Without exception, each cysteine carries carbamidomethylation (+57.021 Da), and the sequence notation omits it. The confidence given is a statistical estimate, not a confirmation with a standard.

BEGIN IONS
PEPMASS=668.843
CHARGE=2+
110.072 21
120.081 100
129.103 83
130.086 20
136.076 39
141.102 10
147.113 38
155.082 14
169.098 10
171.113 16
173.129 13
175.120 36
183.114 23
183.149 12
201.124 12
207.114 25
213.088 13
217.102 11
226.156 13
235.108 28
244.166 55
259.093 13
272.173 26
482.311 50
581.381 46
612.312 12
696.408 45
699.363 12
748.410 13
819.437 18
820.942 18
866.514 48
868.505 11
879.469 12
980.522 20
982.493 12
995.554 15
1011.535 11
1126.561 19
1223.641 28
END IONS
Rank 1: (-17.03)-QVEEELTHLQK
Probability: 65%
Alternatives: none of these (prob. 35%)
Assignments: Imm-H (110.072); y_1-H2O (129.103); y_1-NH3 (130.086); y_1 (147.113); a_2 (183.114); y_7 (868.505); y_8-NH3 (980.522); y_9 (1126.561)

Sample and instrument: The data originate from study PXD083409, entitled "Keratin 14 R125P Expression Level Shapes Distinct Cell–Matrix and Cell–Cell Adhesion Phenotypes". Species: Homo sapiens. Conditions of this sample: material: integrin adhesion complexes from keratinocytes; time: 72 h culture; extract: DTBP-crosslinked integrin adhesion complex isolation, in-gel trypsin digestion. Proteolysis was carried out with trypsin. The instrument used was Q Exactive HF.